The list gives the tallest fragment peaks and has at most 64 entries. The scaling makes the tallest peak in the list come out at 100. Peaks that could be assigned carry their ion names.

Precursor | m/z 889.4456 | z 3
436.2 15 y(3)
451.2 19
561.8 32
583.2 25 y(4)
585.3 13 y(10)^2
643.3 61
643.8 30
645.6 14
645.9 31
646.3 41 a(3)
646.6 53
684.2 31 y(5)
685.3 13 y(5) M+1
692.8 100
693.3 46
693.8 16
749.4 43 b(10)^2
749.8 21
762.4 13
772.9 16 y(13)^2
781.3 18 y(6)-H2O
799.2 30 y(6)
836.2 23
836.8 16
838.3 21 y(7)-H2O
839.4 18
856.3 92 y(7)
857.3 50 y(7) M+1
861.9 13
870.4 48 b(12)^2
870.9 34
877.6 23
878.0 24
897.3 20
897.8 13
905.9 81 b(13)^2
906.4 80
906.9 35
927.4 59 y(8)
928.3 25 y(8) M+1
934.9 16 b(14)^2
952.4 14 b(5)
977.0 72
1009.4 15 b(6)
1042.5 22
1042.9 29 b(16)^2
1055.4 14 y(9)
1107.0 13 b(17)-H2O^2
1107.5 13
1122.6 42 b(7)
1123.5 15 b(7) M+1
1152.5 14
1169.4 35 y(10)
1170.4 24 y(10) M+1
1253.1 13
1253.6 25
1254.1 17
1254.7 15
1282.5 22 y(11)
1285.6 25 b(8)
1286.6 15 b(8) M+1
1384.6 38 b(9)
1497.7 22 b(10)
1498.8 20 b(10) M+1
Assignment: [TMTpro]-QQLDYGIYVINQAGDTM[Oxidation]FNR
Probability correct: 0.99
Could also be: -
Formula: C111[13C]7H181N29[15N]2O37S; Monoisotopic mass: 2665.3131 Da; Mass error: +0.7 ppm; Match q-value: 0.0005; Stretches of unproven order: Q1-Y5, F18-R20

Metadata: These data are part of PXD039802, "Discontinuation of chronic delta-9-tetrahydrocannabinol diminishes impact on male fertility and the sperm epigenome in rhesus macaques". Organism: Macaca mulatta. Experimental condition: run type: fraction series; material: seminal fluid; mixed conditions: pre-THC, moderate THC, heavy THC and post-discontinuation samples plus pooled reference. Proteins were cut into peptides with trypsin. The instrument in this experiment was Orbitrap Fusion. Expect fragment mass errors of up to 0.5 m/z.